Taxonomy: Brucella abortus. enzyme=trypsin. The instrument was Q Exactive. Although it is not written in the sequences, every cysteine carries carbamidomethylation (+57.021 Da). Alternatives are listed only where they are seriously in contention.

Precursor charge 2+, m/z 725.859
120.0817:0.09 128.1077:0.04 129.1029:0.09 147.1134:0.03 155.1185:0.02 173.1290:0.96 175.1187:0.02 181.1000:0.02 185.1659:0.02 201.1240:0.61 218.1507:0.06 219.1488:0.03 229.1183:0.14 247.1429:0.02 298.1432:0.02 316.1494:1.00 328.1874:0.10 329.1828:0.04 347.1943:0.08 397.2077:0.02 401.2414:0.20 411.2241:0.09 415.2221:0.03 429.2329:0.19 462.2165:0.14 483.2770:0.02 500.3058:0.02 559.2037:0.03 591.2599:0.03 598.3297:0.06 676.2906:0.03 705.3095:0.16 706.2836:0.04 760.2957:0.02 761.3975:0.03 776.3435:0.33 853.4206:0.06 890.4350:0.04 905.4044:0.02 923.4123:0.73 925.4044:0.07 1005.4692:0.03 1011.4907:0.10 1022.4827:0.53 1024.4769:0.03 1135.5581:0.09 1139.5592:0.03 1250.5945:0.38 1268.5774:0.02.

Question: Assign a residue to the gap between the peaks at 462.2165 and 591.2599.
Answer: Peak-to-peak difference 129.0434; matches glutamate (E), residue mass 129.0426.

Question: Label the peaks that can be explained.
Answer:
147.1134 y1 +K
218.1507 y2 +A
347.1943 y3 +E
462.2165 y4 +D
591.2599 y5 +E
705.3095 y6 +N
776.3435 y7 +A
923.4123 y8 +F
1022.4827 y9 +V
1135.5581 y10 +I
1250.5945 y11 +D
201.1240 b2 +TV
316.1494 b3 +D
429.2329 b4 +I
129.1029 y1-H2O
329.1828 y3-H2O
905.4044 y8-H2O
298.1432 b3-H2O
411.2241 b4-H2O
173.1290 a2
401.2414 a4
219.1488 int(VF-CO)
229.1183 int(DI)
247.1429 int(VF)
328.1874 int(VDI)
120.0817 imm. F

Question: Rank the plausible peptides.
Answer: TVDIVFANEDEAK (prob. 99%)